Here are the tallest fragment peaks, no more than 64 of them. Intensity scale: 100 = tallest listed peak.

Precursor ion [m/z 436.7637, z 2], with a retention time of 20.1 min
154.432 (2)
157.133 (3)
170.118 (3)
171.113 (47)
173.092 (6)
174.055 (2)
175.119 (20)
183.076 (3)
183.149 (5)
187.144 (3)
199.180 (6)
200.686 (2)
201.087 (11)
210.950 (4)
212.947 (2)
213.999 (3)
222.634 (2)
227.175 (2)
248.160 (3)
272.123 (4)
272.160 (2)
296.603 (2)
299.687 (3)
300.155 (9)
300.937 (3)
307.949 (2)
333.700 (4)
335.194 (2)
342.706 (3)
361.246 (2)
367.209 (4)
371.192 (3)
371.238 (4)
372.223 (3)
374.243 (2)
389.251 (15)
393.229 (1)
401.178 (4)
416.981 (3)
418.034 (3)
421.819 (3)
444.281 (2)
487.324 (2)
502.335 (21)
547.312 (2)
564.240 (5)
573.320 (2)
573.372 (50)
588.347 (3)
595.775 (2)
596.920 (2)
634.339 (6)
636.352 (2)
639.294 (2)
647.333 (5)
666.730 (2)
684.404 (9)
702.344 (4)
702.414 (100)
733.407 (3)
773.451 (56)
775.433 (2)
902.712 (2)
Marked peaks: {"175.119": "y(1)+", "389.251": "y(2)+", "502.335": "y(3)+", "573.372": "y(4)+", "702.414": "y(5)+", "773.451": "y(6)+", "171.113": "b(2)+", "300.155": "b(3)+", "371.192": "b(4)+", "371.238": "y(2)-H2O+", "372.223": "y(2)-NH3+", "684.404": "y(5)-H2O+", "342.706": "y(5)-H2O++", "272.160": "a(3)+", "173.092": "int(AE-CO)", "183.076": "int(AE-H2O)", "201.087": "int(AE)", "272.123": "int(AEA)"}
Top hit: VAEAIK[+86.0368]R
Reliability: 0.45
Alternatives: VAEALK[+86.0368]R 0.45
These differ only by I and L, which have the same mass.

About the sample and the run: Conditions of this sample: organism: Botrytis cinerea; strain: B05.10; material: mycelium; genotype: wild type; medium: YEPD; extract: anti-lactyllysine enriched tryptic peptides. Digested with trypsin. MS instrument: Q Exactive HF | fragmentation: HCD.